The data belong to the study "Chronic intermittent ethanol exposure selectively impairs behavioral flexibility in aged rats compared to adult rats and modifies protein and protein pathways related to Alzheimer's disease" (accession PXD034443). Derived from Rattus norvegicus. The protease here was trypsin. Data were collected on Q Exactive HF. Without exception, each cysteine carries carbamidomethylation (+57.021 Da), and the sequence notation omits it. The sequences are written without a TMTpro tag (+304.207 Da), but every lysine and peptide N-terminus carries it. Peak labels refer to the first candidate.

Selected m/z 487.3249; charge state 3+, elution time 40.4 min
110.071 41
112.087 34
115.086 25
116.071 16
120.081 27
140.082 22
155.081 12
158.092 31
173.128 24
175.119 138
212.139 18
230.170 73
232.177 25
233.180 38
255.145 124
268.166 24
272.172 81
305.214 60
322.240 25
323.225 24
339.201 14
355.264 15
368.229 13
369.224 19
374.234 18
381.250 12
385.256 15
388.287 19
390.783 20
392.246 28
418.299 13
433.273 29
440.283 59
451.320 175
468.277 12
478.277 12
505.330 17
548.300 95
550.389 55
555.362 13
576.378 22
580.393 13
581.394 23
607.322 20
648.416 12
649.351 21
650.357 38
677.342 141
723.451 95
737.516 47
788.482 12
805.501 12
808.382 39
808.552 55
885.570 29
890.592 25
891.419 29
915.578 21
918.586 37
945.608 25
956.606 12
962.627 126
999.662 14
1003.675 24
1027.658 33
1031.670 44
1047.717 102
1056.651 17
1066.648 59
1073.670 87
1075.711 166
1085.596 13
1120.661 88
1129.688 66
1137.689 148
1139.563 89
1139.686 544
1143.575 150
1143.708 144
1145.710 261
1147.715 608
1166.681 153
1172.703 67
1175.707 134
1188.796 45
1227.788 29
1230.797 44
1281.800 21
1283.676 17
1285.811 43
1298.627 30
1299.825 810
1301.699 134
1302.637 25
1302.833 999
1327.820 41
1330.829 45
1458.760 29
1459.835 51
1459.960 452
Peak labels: y1 = 175.119, y2 = 272.172, y3 = 385.256, y5 = 555.362, y7 = 723.451, b1 = 737.516, b2 = 808.552, b4 = 962.627, b5 = 1075.711, b6 = 1188.796, y1-NH3 = 158.092, y2-NH3 = 255.145, y3-NH3 = 368.229, b4-NH3 = 945.608, a5 = 1047.717, parent = 1459.960, immonium R-NH3 = 112.087, whole tag = 305.214
Putative peptide: KAPGIIPR
Est. probability: 0.90
Modifications: only the fixed ones
Theoretical neutral mass: 1458.9532 Da
Mass error: -0.2 ppm
Bond coverage: 7 of 7
Specificity: one end was not made by the enzyme